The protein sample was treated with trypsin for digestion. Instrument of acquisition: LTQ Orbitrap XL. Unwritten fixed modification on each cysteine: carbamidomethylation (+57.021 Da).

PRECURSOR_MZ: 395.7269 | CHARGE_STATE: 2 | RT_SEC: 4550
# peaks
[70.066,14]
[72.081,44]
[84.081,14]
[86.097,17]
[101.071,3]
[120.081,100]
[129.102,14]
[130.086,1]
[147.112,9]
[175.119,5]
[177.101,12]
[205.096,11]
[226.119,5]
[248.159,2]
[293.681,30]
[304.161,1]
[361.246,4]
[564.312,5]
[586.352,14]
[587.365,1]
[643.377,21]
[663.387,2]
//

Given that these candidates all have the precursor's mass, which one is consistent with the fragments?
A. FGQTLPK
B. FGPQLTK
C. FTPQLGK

FGPQLTK, listed as B. How many b and y ions match? 5 for A, 7 for B and 2 for C.

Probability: 99%
Ion assignments: 70.066 (imm P); 84.081 (imm K-NH3); 86.097 (imm L/I); 101.071 (imm Q); 120.081 (imm F); 129.102 (y1-H2O); 130.086 (y1-NH3); 147.112 (y1); 177.101 (a2); 205.096 (b2); 226.119 (int(PQ)); 248.159 (y2); 293.681 (y5^2); 361.246 (y3); 586.352 (y5); 643.377 (y6)